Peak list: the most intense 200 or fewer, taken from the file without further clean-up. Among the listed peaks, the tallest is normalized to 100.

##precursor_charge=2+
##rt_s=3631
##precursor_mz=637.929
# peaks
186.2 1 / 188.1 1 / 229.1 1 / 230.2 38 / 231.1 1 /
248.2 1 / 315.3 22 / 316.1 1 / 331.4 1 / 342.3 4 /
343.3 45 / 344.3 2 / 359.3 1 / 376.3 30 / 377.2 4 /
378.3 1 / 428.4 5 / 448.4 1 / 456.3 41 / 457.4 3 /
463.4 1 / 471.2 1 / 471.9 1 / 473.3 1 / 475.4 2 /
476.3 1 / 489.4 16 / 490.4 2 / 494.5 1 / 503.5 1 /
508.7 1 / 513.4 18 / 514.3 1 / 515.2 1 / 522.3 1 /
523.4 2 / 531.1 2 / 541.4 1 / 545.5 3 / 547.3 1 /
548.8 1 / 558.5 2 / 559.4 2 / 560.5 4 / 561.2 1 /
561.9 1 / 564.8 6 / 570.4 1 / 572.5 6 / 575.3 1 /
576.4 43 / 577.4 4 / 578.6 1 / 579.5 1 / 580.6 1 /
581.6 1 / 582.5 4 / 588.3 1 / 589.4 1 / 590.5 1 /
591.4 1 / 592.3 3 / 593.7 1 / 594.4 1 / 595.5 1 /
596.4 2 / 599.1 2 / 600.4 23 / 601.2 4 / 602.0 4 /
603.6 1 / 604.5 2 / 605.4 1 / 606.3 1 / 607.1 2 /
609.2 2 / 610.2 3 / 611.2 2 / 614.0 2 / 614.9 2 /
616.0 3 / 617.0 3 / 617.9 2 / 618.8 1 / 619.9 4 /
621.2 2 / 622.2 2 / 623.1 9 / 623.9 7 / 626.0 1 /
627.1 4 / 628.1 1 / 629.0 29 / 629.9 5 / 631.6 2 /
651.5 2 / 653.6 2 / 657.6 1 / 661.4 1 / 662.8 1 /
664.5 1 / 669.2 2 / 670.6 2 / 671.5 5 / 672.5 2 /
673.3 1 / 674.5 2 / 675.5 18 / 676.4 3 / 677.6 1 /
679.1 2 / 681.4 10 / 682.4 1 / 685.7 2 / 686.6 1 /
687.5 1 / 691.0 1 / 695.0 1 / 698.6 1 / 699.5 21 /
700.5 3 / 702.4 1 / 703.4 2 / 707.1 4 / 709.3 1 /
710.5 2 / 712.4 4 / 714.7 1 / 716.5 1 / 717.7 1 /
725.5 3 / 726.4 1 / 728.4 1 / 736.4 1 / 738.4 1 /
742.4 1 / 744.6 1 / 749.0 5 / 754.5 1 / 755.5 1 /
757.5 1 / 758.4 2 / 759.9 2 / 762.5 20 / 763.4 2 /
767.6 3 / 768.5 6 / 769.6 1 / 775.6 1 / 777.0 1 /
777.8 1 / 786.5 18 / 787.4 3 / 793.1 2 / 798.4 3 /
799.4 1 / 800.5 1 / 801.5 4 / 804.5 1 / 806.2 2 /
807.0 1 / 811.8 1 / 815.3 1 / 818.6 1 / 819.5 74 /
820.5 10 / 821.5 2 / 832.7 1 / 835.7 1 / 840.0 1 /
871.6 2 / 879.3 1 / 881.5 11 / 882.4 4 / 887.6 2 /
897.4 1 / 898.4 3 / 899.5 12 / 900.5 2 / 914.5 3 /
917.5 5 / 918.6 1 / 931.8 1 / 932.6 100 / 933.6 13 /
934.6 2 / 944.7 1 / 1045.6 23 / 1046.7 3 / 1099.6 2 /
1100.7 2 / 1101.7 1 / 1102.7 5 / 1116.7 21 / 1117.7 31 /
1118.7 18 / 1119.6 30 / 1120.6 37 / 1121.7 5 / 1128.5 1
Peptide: (+229.16)-ILGSVSLK(+229.16) - 0.99
Mods: a TMT 6/10/11-plex tag on the N-terminus and a TMT 6/10/11-plex tag on K8; Intensity explained: 57%; Cleavages seen: 7 of 7; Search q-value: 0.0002; Protein match: Peroxisomal biogenesis factor 3 (Pex3, Q9QXY9)
Peak assignments: 932.6 = y7+ | 819.5 = y6+ | 343.3 = b1+ | 576.4 = y3+ | 456.3 = b2+ | 376.3 = y1+ | 629.0 = p-H2O++ | 600.4 = b4+ | 315.3 = a1+ | 699.5 = b5+ | 762.5 = y5+ | 786.5 = b6+ | 513.4 = b3+ | 675.5 = y4+ | 489.4 = y2+ | 933.6 = y7+ M+1 | 899.5 = b7+ | 881.5 = b7-H2O+ | 820.5 = y6+ M+1 | 681.4 = b5-H2O+ | 768.5 = b6-H2O+ | 671.5 = a5+ | 428.4 = a2+ | 377.2 = y1+ M+1 | 577.4 = y3+ M+1 | 582.5 = b4-H2O+ | 882.4 = b7-H2O+ M+1 | 801.5 = y6-H2O+ | 787.4 = b6+ M+1 | 700.5 = b5+ M+1 | 676.4 = y4+ M+1 | 914.5 = y7-H2O+ | 457.4 = b2+ M+1 | 763.4 = y5+ M+1 | 900.5 = b7+ M+1 | 871.6 = a7+ | 490.4 = y2+ M+1 | 514.3 = b3+ M+1 | 682.4 = b5-H2O+ M+1 | 769.6 = b6-H2O+ M+1

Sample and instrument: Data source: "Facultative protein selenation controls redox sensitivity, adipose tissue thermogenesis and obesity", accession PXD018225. Taxonomy: Mus musculus. The digesting enzyme was trypsin. Acquisition: CID on LTQ Orbitrap Velos. Fragment masses are of low resolution, good to about 0.5 m/z.